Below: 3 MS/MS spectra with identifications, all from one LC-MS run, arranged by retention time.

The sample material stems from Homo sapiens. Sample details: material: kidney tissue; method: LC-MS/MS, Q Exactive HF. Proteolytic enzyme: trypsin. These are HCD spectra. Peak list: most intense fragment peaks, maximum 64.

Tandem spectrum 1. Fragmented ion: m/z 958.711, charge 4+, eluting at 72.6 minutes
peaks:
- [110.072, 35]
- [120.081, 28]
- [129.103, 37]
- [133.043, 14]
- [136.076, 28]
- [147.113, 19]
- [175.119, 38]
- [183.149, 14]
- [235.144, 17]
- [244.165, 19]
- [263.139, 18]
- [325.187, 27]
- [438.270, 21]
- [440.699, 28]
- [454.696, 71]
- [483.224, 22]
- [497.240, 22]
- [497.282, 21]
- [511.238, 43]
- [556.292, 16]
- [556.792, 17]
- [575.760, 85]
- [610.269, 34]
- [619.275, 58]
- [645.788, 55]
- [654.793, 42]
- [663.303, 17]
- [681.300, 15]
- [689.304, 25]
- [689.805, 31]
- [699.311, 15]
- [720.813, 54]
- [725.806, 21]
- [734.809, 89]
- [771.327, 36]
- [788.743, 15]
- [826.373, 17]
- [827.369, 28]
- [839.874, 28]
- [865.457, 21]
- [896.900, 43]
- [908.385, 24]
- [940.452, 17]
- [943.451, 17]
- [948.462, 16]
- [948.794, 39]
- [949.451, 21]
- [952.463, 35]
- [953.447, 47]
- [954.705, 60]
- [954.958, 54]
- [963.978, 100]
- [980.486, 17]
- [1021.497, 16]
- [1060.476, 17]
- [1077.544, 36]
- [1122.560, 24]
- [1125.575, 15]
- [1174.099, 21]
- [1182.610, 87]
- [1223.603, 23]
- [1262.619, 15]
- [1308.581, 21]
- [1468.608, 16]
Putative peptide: DREGPTDHLESAC[+57.0215]PLNLPLQNNHTAADMYLSPVR
ID confidence: 90%
Modifications: carbamidomethylation on C13; Theoretical neutral mass: 3830.8105 Da; Source protein: Retinoblastoma-associated protein (RB1, P06400)
Annotated peaks: imm(H) (110.07), imm(C(cam)) (133.04), imm(Y) (136.08), y1 (175.12), internal PLN (325.19), internal PLNL (438.27), b8 2+ (454.70), b9 2+ (511.24), b10 2+ (575.76), b11-H2O 2+ (610.27), b11 2+ (619.28), b12-H2O 2+ (645.79), b12 2+ (654.79), b13-H2O 2+ (725.81), b13 2+ (734.81), b7 (771.33), y21 3+ (788.74), b15 2+ (839.87), y7 (865.46), b16 2+ (896.90), b8 (908.39), b17 2+ (953.45), y17 2+ (963.98), y8 (980.49), y19 2+ (1077.54), y10 (1122.56), y20-NH3 2+ (1125.58), y21-NH3 2+ (1174.10), y21 2+ (1182.61), y11 (1223.60), y22 2+ (1262.62), b12 (1308.58), b13 (1468.61)

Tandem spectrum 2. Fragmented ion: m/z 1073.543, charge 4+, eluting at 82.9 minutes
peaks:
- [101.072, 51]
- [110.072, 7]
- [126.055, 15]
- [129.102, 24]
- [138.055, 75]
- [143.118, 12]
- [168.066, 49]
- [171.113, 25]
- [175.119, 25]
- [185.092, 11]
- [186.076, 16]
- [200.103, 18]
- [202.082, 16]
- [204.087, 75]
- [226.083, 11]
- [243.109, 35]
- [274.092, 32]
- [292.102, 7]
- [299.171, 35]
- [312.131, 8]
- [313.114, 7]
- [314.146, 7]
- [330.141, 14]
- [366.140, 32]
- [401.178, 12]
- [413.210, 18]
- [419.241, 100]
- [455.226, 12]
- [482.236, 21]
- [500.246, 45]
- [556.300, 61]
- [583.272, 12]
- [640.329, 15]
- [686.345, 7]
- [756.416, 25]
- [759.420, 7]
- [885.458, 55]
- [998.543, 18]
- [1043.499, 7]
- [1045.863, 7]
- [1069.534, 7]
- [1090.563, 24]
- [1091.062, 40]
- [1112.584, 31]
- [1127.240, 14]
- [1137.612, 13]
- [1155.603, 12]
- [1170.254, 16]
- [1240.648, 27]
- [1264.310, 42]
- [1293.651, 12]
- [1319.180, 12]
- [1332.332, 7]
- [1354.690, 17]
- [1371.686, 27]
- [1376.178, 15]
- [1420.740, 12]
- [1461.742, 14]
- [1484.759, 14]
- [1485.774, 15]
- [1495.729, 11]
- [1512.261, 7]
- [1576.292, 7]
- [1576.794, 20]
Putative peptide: VAQNSPSVENIQTSQAEQAKPLQEDILMQNIETVHPFR at M+1
ID confidence: 85%
Modifications: none; Theoretical neutral mass: 4289.1386 Da; Source protein: PHD finger protein 3 (PHF3, Q92576)
Annotated peaks: imm(Q) (101.07), imm(H) (110.07), a2 (143.12), b2 (171.11), y1 (175.12), internal SP (185.09), internal AQ (200.10), internal NS (202.08), internal QN (243.11), b3 (299.17), internal QNS-H2O (312.13), internal AQN (314.15), internal QNS (330.14), internal AQNS (401.18), b4 (413.21), y3 (419.24), b5-H2O (482.24), b5 (500.25), y4 (556.30), internal PLQED (583.27), internal PSVENI (640.33), y11 2+ (686.35), y6 (756.42), y7 (885.46), y8 (998.54), y18 2+ (1090.56), y18 2+ isotope (1091.06), y9 (1112.58), y10 (1240.65), y33 3+ (1264.31), y11 (1371.69), y25 2+ (1461.74), y12 (1484.76), y12 isotope (1485.77), y26 2+ (1512.26), y27 2+ (1576.29), y27 2+ isotope (1576.79)

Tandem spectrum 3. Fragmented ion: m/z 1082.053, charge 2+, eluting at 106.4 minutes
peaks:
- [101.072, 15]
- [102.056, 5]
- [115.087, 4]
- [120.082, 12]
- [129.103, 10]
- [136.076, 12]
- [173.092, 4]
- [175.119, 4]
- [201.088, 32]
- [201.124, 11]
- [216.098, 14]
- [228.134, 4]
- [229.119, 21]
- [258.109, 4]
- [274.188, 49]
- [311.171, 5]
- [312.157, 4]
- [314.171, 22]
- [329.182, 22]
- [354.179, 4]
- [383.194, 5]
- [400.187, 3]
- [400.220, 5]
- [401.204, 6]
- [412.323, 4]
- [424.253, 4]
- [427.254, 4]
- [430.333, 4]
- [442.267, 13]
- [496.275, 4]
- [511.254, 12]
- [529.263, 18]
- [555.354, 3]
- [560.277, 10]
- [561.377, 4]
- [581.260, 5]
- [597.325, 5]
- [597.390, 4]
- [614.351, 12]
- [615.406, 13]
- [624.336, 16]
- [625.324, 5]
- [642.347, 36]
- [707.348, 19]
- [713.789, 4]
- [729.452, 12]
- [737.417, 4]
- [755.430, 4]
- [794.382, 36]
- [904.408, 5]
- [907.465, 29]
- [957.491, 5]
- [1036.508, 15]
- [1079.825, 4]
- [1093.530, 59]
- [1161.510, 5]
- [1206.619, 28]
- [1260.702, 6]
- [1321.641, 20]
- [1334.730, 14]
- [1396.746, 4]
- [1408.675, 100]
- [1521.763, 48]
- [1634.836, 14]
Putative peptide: AELSQLISDLGELSFGNDVR
ID confidence: 99%
Modifications: none; Theoretical neutral mass: 2162.0855 Da; Source protein: Protein FAM43A (FAM43A, Q8N2R8)
Annotated peaks: imm(Q) (101.07), imm(E) (102.06), imm(F) (120.08), a2 (173.09), y1 (175.12), b2 (201.09), internal LS (201.12), internal SQ (216.10), internal DL (229.12), y2 (274.19), internal LSQ-H2O (311.17), b3 (314.17), internal LSQ (329.18), b4-H2O (383.19), b4 (401.20), internal LSQL (442.27), b5-H2O (511.25), b5 (529.26), y5 (560.28), a6 (614.35), b6-H2O (624.34), b6-NH3 (625.32), b6 (642.35), y6 (707.35), b7-H2O (737.42), b7 (755.43), y7 (794.38), y8 (907.47), b9 (957.49), y9 (1036.51), y10 (1093.53), y11 (1206.62), y12 (1321.64), y13 (1408.68), y14 (1521.76), y15 (1634.84)